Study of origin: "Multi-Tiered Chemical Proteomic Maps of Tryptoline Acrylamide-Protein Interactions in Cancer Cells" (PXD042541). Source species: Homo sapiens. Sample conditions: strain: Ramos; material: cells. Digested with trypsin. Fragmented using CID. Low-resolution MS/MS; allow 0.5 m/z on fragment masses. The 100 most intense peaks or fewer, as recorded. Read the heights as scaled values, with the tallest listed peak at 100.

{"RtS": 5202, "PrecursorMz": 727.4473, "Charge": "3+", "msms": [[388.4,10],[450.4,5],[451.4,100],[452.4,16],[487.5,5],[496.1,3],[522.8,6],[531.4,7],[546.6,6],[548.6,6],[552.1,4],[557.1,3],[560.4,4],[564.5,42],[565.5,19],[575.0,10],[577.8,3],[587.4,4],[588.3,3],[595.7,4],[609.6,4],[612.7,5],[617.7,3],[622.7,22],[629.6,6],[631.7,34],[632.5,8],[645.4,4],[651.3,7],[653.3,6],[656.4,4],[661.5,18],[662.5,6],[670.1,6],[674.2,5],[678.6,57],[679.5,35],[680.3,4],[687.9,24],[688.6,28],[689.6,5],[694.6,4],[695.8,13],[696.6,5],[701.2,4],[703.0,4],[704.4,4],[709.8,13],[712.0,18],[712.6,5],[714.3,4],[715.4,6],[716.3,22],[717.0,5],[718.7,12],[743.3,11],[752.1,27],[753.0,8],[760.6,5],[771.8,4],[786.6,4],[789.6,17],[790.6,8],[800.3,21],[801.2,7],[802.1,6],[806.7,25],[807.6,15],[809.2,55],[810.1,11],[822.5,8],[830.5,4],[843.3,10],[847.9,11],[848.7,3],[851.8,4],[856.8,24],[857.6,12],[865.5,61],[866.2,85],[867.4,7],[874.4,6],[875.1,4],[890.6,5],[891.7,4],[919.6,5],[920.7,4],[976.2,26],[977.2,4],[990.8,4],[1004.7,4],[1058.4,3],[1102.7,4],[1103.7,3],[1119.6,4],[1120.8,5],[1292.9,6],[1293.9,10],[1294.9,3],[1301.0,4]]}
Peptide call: IK[+304.2071]DLSTVEALQNLK[+304.2071] (confidence 0.99)
Chemical formula: C85[13C]14H172N20[15N]4O29
Calculated monoisotopic mass: 2179.3073 Da
Precursor mass error: +5.8 ppm
Intensity explained: 46%
Identified fragments: {"451.4": "y1", "865.5": "b13++", "678.6": "y3", "809.2": "b12++", "564.5": "y2", "631.7": "b9++", "752.1": "b11++", "806.7": "y4", "687.9": "b10++", "622.7": "b9-H2O++", "565.5": "y2 M+1", "661.5": "b3", "789.6": "y4-NH3", "452.4": "y1 M+1", "807.6": "y4 M+1", "790.6": "y4-NH3 M+1", "531.4": "b7++", "662.5": "b3 M+1", "760.6": "y11++", "919.6": "y5", "990.8": "y6", "560.4": "y7++"}